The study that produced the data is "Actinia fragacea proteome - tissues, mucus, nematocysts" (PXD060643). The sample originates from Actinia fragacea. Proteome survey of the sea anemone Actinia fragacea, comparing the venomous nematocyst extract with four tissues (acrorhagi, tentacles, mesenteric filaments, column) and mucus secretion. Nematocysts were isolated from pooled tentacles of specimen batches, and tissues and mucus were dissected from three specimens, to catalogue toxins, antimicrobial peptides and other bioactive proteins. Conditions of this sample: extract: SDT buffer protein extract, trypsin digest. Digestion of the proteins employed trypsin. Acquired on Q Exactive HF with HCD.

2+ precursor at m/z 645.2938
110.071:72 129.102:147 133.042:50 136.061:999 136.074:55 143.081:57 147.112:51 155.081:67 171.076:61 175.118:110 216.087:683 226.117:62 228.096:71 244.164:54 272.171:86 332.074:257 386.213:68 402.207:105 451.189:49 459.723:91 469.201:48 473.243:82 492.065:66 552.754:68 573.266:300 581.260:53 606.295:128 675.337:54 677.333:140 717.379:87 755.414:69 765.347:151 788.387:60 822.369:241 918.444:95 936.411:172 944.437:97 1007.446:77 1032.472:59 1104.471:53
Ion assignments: 175.118 [y1 +R], 581.260 [y4 +NYE], 765.347 [y6 +PS], 822.369 [y7 +G], 936.411 [y8 +N], 1007.446 [y9 +A], 552.754 [y10²⁺ +P], 451.189 [b6-NH3], 136.074 [immonium Y]
Putative peptide: GAGPANGPSNYER (prob. 0.99)
PTMs: none
Calculated mass: 1288.5796 Da
Matched intensity: 18%
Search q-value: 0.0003
Source protein: chitinase (LOC116307000, A0A6P8J0J2)
Protein positions: 37-49
Measured neutral mass: 1288.573 Da
Stretches of unproven order: G1-G3, P8-S9, N10-E12